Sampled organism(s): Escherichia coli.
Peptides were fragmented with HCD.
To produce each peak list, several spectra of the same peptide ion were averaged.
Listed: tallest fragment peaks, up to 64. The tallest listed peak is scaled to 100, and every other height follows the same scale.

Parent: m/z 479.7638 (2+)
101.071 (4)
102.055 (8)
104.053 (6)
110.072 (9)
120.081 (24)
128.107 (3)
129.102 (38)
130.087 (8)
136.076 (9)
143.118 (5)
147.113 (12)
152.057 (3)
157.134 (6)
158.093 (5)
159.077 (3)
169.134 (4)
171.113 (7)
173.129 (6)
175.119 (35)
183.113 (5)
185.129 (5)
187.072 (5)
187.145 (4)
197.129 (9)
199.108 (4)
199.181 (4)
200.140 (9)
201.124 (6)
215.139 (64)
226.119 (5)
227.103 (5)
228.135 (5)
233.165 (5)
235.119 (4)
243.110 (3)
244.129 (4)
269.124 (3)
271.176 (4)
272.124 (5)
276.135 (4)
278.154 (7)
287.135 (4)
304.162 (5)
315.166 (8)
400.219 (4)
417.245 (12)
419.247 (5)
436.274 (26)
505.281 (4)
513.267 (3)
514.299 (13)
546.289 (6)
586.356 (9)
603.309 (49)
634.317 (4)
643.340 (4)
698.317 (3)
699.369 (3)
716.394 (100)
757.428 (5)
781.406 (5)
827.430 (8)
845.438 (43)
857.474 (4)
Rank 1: IELGEIER
P(correct): 0.99
Other candidates: nothing close
Formula: C41H71N11O15; Calculated mass: 957.5131 Da; Bonds covered: 7 of 7; Order not shown by the fragments: none
Matched peaks: imm. E 102.055, LG-CO internal 143.118, y1-NH3 158.093, GE-CO internal 159.077, LG internal 171.113, y1 175.119, GE internal 187.072, a2 215.139, y2-NH3 287.135, y2 304.162, y3-NH3 400.219, y3 417.245, y4 546.289, y5 603.309, y6-NH3 699.369, y6 716.394, y7-H2O 827.430, y7 845.438